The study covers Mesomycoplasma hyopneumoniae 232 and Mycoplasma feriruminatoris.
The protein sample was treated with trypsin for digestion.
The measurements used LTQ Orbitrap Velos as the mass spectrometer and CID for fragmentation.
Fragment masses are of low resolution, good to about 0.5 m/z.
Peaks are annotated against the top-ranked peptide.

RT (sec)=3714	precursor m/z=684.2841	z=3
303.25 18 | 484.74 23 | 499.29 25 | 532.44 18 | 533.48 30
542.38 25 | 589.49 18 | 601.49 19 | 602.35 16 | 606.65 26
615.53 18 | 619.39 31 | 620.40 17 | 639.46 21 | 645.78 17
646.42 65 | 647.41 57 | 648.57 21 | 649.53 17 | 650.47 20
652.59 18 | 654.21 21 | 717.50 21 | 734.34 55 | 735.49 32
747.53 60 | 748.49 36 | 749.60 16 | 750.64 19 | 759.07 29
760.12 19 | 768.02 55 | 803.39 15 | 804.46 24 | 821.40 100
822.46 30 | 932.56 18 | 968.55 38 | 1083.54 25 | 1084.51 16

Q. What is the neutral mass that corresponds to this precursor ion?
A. 2049.830 Da, the result of (m/z minus 1.00728) times 3.

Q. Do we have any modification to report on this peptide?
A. Yes, modified as follows: oxidation on M6.

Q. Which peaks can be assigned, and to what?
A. y2 = 303.25, y4 = 532.44, y5 = 619.39, y6 = 734.34, y7 = 821.40, y8 = 968.55, y10²⁺ = 615.53, y13²⁺ = 768.02, b10 = 1083.54, b10²⁺ = 542.38, y7-H2O = 803.39, y13-H2O²⁺ = 759.07, b5-H2O = 499.29, b6-H2O = 646.42, b10-H2O²⁺ = 533.48, b8-H2O or y7-NH3 = 804.46, b10 iso1 = 1084.51

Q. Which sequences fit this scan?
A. ESSNVM[+15.9949]ASNFFSDSNDQR (confidence 0.99)

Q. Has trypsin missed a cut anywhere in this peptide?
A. No missed cleavages.

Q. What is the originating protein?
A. DUF2714 domain-containing protein (mhp481, Q600H4, Mesomycoplasma hyopneumoniae), residues 103 to 120.

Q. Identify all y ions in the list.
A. y2, y4, y5, y6, y7, y8, y10 and y13.

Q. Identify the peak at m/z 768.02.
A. At m/z 768.02 the ion is y13²⁺, which denotes the last 13 residues (MASNFFSDSNDQR), charge 2+.